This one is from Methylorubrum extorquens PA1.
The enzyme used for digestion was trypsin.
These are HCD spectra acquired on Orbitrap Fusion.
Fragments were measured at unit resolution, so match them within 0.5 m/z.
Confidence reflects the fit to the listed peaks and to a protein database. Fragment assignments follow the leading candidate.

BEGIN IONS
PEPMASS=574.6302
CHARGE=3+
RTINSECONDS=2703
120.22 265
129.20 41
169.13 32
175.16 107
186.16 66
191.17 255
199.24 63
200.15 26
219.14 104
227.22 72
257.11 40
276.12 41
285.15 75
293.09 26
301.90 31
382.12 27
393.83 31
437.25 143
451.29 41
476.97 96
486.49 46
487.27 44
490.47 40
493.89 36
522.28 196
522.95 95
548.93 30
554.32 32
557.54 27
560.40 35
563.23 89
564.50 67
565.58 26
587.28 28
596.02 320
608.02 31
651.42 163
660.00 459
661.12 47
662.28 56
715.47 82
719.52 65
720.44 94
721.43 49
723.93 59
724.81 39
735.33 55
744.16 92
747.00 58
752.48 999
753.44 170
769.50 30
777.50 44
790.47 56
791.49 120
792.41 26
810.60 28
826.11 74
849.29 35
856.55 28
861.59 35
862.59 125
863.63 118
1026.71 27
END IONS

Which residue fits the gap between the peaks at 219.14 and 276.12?
Delta = 56.98; match: glycine (G) (residue mass 57.02).

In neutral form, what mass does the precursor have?
Evaluating 3 × (m/z − 1.00728) gives 1720.869 Da.

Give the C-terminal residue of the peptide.
That is arginine (R).

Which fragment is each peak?
y1 (175.16); y4 (560.40); y7^2 (437.25); y8^2 (493.89); y9^2 (522.28); y10^2 (596.02); y11^2 (660.00); y12^2 (723.93); y13^2 (752.48); y14^2 (826.11); b2 (219.14); b3 (276.12); b8 (849.29); b6-NH3 (662.28); a2 (191.17); imm. F (120.22)

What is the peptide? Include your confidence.
AFGQQFGLSPEQTRR, 0.99

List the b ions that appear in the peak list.
b2, b3 and b8.

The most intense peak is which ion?
m/z 752.48 is y13^2: the last 13 residues (GQQFGLSPEQTRR), charge 2+.